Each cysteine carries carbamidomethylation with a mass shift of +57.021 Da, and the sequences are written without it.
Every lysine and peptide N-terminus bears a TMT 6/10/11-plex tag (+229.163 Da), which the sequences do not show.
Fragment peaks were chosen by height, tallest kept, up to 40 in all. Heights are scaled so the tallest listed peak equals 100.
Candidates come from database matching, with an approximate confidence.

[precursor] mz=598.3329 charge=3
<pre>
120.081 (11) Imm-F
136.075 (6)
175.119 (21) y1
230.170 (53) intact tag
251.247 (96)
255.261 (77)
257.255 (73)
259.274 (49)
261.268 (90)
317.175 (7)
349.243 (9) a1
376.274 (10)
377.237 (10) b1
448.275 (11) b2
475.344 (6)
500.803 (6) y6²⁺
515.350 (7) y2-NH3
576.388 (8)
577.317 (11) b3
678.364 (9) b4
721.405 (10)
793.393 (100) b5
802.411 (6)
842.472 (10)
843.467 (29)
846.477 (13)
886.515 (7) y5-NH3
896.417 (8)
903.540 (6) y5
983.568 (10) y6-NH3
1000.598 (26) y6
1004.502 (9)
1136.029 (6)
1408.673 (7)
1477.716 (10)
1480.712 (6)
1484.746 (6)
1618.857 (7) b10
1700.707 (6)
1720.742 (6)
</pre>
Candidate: FAETDPEELKR
Reliability: high, 99%
PTMs: only the fixed ones | Theoretical neutral mass: 1791.9773 Da | Mass error: -0.2 ppm | Share of listed intensity explained: 35% | Bonds covered: 7 of 10 | From protein: Tubulin-folding cofactor B (MGAL_10B078236, A0A8B6E569) | Taxon: Mytilus galloprovincialis | Observed mass: 1791.977 Da | Order not shown by the fragments: E7-K10

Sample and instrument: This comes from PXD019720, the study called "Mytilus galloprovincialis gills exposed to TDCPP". Sample from Mytilus galloprovincialis. Experimental condition: run type: fraction series; material: gills; mixed conditions: control, solvent control (acetone) and TDCPP 10 µg/L at 7 and 28 days; extract: high pH reversed-phase peptide fraction; fraction: fraction 3. Digestion was done with trypsin. Acquisition was done on LTQ Orbitrap Elite.